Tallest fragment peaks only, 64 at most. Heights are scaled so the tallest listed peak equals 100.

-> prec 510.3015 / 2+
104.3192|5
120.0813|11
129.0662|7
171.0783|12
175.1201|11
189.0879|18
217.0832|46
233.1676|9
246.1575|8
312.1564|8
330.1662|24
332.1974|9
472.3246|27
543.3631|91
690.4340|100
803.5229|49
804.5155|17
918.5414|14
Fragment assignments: y1+ +R at 175.1201, y2+ +A at 246.1575, y4+ +LL at 472.3246, y5+ +A at 543.3631, y6+ +F at 690.4340, y7+ +L at 803.5229, y8+ +D at 918.5414, b2+ +TD at 217.0832, b3+ +L at 330.1662, b3-H2O+ at 312.1564, a2+ at 189.0879, int LFA at 332.1974, F immonium at 120.0813
First choice: TDLFALLAR, probability 99%
Modified residues: none | Elemental formula: C47H78N12O13 | Calculated monoisotopic mass: 1018.5811 Da | Mass error: +7.2 ppm | Bonds covered: 7 of 8 | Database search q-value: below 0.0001 | From protein: ABC transporter (DEACI_0863, A0A8S0WWD9) | Residues: 157-165 | Taxon: Acididesulfobacillus acetoxydans | Precursor neutral mass: 1018.588 Da | Residues the ladder does not order: none

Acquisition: The biological material was derived from Acididesulfobacillus acetoxydans. Recorded for this sample: strain: DSM 29876; material: cells; medium: anoxic basal medium with glycerol and yeast extract; time: mid-exponential phase; treatment: nitrate as electron acceptor (20 mM nitrate). Proteolytic enzyme: trypsin. The fragmentation method was HCD, and the measurements were made on Orbitrap Exploris 480.